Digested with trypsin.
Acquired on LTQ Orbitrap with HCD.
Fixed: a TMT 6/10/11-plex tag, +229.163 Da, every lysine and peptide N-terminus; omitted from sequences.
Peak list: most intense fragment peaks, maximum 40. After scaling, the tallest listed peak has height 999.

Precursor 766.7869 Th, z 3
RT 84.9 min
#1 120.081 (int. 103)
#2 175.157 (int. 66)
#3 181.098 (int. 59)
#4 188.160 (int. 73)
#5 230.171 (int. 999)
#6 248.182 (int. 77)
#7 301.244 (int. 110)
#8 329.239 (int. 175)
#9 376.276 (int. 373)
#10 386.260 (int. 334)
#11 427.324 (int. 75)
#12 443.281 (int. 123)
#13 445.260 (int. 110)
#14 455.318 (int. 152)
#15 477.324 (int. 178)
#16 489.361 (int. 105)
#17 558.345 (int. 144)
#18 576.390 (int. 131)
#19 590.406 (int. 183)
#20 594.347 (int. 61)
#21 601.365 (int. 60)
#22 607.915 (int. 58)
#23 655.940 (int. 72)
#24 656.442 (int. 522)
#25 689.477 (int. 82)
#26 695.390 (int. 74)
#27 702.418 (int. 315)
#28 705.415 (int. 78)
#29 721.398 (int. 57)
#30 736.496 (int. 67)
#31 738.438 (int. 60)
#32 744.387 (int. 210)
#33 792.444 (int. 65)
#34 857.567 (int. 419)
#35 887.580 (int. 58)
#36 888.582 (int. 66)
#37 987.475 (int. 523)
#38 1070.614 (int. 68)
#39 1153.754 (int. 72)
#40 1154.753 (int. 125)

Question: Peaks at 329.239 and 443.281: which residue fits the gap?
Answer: The separation is 114.042, consistent with asparagine (N) at residue mass 114.043.

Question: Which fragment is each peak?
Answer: 376.276 y1 +K, 477.324 y2 +T, 576.390 y3 +V, 689.477 y4 +L, 857.567 y6 +PA, 607.915 y7(2+) +K, 656.442 y8(2+) +P, 329.239 b1 +V, 443.281 b2 +N, 744.387 b4 +WD, 987.475 b6 +QD, 721.398 b8(2+) +PK, 301.244 a1, 601.365 a3, 427.324 int(PK-CO), 455.318 int(PK), 736.496 int(PKPAL), 230.171 whole tag

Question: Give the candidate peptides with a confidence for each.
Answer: VNWDQDPKPALVTK
Estimated probability: 0.99
Likely interfering peptide: SQIFSTASDNQPTVTIK/3 at m/z 765.76, with 445.260 b2, 489.361 y2, 558.345 b3, 590.406 y3, 705.415 b4, 792.444 b5, 887.580 y6